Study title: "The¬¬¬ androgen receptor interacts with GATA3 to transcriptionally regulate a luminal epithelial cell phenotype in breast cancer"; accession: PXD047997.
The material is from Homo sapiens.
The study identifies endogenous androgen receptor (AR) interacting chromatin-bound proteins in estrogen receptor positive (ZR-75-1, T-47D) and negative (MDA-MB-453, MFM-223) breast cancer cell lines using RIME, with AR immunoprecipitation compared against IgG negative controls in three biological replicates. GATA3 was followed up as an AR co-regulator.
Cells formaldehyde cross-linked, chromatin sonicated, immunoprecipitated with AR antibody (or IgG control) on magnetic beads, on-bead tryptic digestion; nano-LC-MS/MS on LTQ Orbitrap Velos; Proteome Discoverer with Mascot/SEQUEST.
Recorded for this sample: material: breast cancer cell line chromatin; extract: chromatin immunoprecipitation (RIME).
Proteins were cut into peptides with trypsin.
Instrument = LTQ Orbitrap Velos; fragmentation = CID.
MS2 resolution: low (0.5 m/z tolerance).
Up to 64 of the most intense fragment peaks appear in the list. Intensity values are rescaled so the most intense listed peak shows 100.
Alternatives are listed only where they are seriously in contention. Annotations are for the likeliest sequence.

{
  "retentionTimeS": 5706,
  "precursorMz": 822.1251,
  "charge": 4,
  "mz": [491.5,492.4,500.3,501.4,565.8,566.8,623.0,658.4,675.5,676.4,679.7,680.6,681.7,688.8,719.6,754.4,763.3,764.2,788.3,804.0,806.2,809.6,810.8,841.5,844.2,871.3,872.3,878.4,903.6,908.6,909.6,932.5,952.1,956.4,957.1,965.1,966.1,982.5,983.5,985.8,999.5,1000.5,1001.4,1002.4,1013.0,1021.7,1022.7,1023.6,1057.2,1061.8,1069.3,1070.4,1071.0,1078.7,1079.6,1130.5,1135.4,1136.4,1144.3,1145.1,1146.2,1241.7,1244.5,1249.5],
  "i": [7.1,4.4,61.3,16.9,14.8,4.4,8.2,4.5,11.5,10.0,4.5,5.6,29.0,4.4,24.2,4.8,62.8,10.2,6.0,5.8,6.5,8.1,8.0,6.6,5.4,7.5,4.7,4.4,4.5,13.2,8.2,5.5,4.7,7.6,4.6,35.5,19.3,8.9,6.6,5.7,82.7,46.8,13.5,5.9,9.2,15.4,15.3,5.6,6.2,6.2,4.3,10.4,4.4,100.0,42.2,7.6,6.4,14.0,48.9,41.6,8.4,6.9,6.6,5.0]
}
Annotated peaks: 675.5 y5, 999.5 y8 +PNL, 500.3 y8++, 1130.5 y9 +M, 565.8 y9++, 1244.5 y10 +N, 623.0 y10++, 1241.7 y20++, 1061.8 b9, 844.2 b14++, 908.6 b15++ +E, 965.1 b16++ +I, 1021.7 b17++ +L, 1078.7 b18++ +N, 1144.3 b19++ +M, 1000.5 y8 iso1
Top candidate: ADNNFNKEQQ(+0.98)N(+0.98)AFYEILNMPNLNEEQR 0.10; else ADN(+0.98)NFN(+0.98)KEQQNAFYEILNMPNLNEEQR 0.10; else ADN(+0.98)N(+0.98)FNKEQQNAFYEILNMPNLNEEQR 0.10; else ADNN(+0.98)FN(+0.98)KEQQNAFYEILNMPNLNEEQR 0.10; else something unlisted 0.60
The doubt is over which residue is modified.
Measured neutral mass: 3284.471 Da